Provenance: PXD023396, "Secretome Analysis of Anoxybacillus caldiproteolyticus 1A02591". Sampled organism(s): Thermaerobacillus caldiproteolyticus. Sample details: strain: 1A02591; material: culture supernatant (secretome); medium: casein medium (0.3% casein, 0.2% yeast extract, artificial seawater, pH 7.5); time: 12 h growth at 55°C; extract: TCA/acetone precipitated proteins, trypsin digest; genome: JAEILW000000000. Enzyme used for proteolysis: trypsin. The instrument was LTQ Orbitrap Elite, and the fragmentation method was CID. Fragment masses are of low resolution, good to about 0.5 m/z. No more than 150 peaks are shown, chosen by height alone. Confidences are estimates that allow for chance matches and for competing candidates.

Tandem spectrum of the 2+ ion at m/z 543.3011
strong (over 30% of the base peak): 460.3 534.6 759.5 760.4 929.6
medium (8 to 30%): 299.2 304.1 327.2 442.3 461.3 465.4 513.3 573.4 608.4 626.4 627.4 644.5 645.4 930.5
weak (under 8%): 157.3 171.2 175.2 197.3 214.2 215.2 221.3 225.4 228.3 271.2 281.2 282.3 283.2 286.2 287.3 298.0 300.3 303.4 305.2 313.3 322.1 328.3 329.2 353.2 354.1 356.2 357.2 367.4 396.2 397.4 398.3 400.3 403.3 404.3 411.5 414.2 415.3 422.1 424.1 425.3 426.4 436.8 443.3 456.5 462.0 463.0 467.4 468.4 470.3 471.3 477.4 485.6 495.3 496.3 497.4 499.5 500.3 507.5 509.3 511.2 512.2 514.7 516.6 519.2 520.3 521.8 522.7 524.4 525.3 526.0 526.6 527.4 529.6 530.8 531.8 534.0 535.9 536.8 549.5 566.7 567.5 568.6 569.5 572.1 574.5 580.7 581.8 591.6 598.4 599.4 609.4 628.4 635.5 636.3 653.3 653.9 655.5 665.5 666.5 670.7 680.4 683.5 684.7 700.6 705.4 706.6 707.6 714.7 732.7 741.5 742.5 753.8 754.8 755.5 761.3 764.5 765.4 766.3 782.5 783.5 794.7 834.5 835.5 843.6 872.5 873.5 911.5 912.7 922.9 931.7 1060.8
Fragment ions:
304.1,y2
403.3,y3
460.3,y4
573.4,y5
644.5,y6
759.5,y7
872.5,y8
929.6,y9
465.4,y9^2
214.2,b3
327.2,b4
442.3,b5
513.3,b6
626.4,b7
683.5,b8
782.5,b9
911.5,b10
286.2,y2-18
495.3,b6-18
608.4,b7-18
299.2,a4
598.4,a7
534.6,precursor-18^2
404.3,y3+i
443.3,b5+i
461.3,y4+i
496.3,b6-18+i
574.5,y5+i
609.4,b7-18+i
645.4,y6+i
684.7,b8+i
760.4,y7+i
783.5,b9+i
873.5,y8+i
912.7,b10+i
930.5,y9+i
Top candidate: GVGIDALGVER - 99%
Chemical formula: C46H80N14O16
Matched intensity: 76%
Bonds covered: 9 of 10
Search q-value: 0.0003
Protein: Kynurenine formamidase (HNR31_000105, A0A7W0BWW4)
Location: 137-147
Species: Thermaerobacillus caldiproteolyticus